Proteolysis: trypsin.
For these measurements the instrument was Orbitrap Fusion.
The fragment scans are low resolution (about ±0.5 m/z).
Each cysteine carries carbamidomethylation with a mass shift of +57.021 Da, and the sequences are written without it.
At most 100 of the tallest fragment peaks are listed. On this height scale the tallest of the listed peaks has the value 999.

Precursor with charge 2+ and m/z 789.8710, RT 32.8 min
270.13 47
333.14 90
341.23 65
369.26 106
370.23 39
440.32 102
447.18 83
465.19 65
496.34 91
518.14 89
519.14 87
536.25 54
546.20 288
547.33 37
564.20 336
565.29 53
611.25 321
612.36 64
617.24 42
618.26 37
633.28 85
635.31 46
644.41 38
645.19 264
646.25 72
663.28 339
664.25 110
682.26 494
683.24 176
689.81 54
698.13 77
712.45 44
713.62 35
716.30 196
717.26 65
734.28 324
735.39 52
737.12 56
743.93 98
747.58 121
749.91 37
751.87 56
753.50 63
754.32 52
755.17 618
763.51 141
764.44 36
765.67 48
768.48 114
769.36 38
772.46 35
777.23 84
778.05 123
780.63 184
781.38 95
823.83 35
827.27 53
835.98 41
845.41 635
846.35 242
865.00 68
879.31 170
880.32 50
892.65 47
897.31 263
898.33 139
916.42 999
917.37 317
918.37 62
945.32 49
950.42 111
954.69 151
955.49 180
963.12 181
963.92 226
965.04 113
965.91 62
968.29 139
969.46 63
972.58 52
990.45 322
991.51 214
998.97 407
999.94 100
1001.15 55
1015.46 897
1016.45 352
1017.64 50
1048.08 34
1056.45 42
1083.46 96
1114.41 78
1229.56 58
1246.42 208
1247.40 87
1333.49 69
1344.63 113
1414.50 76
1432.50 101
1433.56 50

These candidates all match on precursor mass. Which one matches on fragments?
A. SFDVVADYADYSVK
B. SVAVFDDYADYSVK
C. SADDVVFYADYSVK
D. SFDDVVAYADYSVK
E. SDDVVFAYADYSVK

Answer: D, SFDDVVAYADYSVK. Tally of matched b and y ions: 15 for A, 12 for B, 13 for C, 20 for D and 14 for E.

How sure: 99%
Identified fragments:
333.14 y3
447.18 b4-H2O
465.19 b4
496.34 y4
536.25 a5
546.20 b5-H2O
547.33 b5-H2O M+1
564.20 b5
565.29 b5 M+1
611.25 y5
612.36 y5 M+1
635.31 a6
645.19 b6-H2O
663.28 b6
682.26 y6
683.24 y6 M+1
716.30 b7-H2O
717.26 b7-H2O M+1
734.28 b7
735.39 b7 M+1
780.63 precursor-H2O^2+
827.27 y7-H2O
845.41 y7
846.35 y7 M+1
879.31 b8-H2O
880.32 b8-H2O M+1
897.31 b8
898.33 b8 M+1
916.42 y8
917.37 y8 M+1
950.42 b9-H2O
968.29 b9
969.46 b9 M+1
1015.46 y9
1016.45 y9 M+1
1083.46 b10
1229.56 y11
1246.42 b11
1247.40 b11 M+1
1333.49 b12
1344.63 y12
1414.50 b13-H2O
1432.50 b13
1433.56 b13 M+1